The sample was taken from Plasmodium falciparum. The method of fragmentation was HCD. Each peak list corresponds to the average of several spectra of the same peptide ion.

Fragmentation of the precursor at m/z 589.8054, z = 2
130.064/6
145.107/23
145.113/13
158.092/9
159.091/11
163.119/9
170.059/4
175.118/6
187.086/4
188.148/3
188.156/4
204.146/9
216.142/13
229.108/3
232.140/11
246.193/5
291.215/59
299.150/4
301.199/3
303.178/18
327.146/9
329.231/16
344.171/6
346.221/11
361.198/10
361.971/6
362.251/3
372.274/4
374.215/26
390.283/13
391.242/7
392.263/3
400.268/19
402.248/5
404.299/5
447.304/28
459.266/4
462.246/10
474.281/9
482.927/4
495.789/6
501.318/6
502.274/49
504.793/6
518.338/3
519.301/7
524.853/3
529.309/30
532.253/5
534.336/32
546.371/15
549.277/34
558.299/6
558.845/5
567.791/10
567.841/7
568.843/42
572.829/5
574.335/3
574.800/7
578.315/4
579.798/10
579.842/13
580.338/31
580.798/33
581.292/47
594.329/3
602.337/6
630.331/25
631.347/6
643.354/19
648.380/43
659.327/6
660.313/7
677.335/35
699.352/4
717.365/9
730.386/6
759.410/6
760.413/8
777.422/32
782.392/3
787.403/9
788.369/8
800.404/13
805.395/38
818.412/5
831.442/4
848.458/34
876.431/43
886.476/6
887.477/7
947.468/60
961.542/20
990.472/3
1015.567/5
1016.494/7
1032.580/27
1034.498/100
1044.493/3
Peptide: [iTRAQ4plex]-SAAQQSTWR (almost certain, 99%)
Molecular formula: C47[13C]3H79N16[15N]O16; Share of listed intensity explained: 41%; Residues the ladder does not order: none
Ion assignments: 175.12 y1 | 361.20 y2 | 462.25 y3 | 549.28 y4 | 677.34 y5 | 805.40 y6 | 876.43 y7 | 947.47 y8 | 232.14 b1 | 303.18 b2 | 374.22 b3 | 502.27 b4 | 630.33 b5 | 717.37 b6 | 818.41 b7 | 158.09 y1-NH3 | 344.17 y2-NH3 | 532.25 y4-NH3 | 659.33 y5-H2O | 660.31 y5-NH3 | 788.37 y6-NH3 | 699.35 b6-H2O | 800.40 b7-H2O | 204.15 a1 | 346.22 a3 | 474.28 a4 | 602.34 a5 | 580.80 precursor-H2O++ | 581.29 precursor-NH3++ | 159.09 immonium W | 145.11 tag ion